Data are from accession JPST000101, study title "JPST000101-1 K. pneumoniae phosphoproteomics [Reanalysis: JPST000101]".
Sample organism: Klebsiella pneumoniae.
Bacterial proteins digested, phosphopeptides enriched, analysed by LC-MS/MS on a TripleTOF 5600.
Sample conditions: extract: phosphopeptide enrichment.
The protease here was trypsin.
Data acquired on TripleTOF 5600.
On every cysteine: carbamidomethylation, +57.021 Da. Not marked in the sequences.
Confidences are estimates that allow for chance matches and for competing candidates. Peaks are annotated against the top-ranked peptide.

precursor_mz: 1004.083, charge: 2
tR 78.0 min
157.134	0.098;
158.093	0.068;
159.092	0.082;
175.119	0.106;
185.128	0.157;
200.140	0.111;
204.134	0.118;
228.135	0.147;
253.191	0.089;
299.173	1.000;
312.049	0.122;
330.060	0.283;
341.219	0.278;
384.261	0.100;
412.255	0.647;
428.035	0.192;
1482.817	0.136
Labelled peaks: y2 = 204.13, y13 = 1482.82, b2 = 185.13, b3 = 299.17, b4 = 412.26, a2 = 157.13, a4 = 384.26, int IN-CO = 200.14, int IN = 228.14, int INL = 341.22
Candidates:
1. AINLLPTEIEQLQQLVGK (0.90)
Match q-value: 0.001 | Measured neutral mass: 2006.151 Da